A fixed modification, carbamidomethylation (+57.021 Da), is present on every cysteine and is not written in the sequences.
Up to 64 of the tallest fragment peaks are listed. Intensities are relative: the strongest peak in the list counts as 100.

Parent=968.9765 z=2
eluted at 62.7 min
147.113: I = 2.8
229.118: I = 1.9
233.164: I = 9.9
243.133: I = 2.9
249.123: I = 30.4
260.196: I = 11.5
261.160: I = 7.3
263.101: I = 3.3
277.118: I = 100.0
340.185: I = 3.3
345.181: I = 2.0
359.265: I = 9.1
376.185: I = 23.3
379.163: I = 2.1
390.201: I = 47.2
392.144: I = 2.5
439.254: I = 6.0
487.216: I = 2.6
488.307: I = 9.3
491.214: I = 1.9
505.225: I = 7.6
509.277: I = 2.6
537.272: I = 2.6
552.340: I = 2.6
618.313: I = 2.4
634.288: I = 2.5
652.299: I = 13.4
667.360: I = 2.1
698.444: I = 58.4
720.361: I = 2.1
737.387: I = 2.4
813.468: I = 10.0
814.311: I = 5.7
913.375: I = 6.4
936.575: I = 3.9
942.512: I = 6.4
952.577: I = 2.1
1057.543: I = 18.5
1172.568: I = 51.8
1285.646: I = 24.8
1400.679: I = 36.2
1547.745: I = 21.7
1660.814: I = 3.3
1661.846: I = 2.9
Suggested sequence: FELFDIDDEDPLEVLK
Assignment confidence: 99%
Alternative assignments: none found
PTMs: none
Calculated monoisotopic mass: 1935.9353 Da
Error: +1.6 ppm
Cleavages seen: 13 of 15
Taxon: Nezara viridula
Precursor neutral mass: 1935.938 Da
Residues whose order the peaks leave open: F1-E2, P11-L12
Fragment annotation: y1 147.113; int DI 229.118; int LF-CO 233.164; int EL 243.133; a2 249.123; y2 260.196; int LF 261.160; int FD 263.101; b2 277.118; int PLE 340.185; y3 359.265; int LFD 376.185; b3 390.201; int PLEV 439.254; y4 488.307; int FDID 491.214; int ELFD 505.225; a4 509.277; b4 537.272; int PLEVL 552.340; b5-H2O 634.288; b5 652.299; y6 698.444; y7 813.468; y8 942.512; y9 1057.543; y10 1172.568; y11 1285.646; y12 1400.679; y13 1547.745; y14 1660.814

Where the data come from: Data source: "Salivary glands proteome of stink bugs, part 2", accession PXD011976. Species sampled: Nezara viridula. The sample: material: salivary glands; sex and stage: mature female; extract: soluble protein extract, trypsin digest. The enzyme used for digestion was trypsin. Instrument | Q Exactive Plus.